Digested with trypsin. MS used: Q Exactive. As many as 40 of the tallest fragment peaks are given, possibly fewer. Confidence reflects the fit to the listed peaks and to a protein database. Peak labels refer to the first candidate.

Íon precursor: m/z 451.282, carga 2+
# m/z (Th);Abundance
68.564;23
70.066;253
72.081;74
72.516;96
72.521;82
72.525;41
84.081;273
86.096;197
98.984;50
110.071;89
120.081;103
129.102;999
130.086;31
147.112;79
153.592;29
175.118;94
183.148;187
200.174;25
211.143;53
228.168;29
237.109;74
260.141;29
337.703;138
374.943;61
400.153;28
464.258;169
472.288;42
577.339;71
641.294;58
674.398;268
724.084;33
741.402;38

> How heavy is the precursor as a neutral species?
900.549 Da, i.e. (m/z − 1.00728) × 2.

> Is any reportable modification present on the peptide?
None.

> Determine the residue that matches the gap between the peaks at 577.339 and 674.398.
Spacing 97.059 -> proline (P), residue mass 97.053.

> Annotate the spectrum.
175.118 = y1 | 464.258 = y4 | 577.339 = y5 | 674.398 = y6 | 337.703 = y6++ | 228.168 = b2 | 211.143 = b2-NH3 | 200.174 = a2 | 70.066 = P immonium | 72.081 = V immonium | 84.081 = K-NH3 immonium | 86.096 = L/I immonium | 120.081 = F immonium

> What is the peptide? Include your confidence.
KVPIAFAR (confident, 99%)

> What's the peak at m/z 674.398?
You are looking at y6 at m/z 674.398, which corresponds to the last 6 residues (PIAFAR), charge 1+.

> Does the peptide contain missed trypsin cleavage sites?
The peptide has 1, after K1.

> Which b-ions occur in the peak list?
b2.

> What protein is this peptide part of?
protein-secreting ATPase (gspE, A0A0K2GD48), residues 118 to 125.